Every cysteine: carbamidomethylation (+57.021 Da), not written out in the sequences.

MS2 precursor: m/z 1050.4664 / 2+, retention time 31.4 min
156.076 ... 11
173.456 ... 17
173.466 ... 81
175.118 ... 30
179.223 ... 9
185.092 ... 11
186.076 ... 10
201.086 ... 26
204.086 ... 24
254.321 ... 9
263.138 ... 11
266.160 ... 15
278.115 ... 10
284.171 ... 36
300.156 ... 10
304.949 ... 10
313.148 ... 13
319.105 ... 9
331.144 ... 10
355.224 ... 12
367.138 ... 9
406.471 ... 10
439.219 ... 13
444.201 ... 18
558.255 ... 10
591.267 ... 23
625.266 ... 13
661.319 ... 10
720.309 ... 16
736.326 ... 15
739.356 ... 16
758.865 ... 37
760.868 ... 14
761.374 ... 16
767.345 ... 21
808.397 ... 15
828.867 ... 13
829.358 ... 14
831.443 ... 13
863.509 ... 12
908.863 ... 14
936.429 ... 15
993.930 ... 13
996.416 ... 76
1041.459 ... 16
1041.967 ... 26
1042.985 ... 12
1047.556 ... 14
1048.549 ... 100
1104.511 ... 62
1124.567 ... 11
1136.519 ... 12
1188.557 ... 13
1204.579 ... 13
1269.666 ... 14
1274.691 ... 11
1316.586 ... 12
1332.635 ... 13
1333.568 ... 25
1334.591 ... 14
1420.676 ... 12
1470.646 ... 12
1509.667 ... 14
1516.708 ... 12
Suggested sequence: LGICGEHGGDPSSIEFCHK
Reliability: 0.99
PTMs: only the fixed ones
Calculated mass: 2098.9201 Da
Error: -0.9 ppm
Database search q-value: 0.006
Residues whose order the peaks leave open: G2-I3, C4-E6, G8-D10, P11-I14, H18-K19
Fragment annotation:
  284.171 y2
  444.201 y3
  591.267 y4
  720.309 y5
  1104.511 y9
  1333.568 y12
  1470.646 y13
  908.863 y16^2
  993.930 y18^2
  767.345 b7
  996.416 b10
  1509.667 b15
  828.867 b16^2
  266.160 y2-H2O
  625.266 b13-H2O^2
  739.356 a7
  1041.459 precursor-H2O^2
  1041.967 precursor-NH3^2
  331.144 int(GIC)
  661.319 int(PSSIEF)

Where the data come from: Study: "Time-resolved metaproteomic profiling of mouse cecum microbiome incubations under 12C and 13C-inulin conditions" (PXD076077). The enzyme used for digestion was trypsin. MS/MS on Orbitrap Fusion, fragmentation by HCD.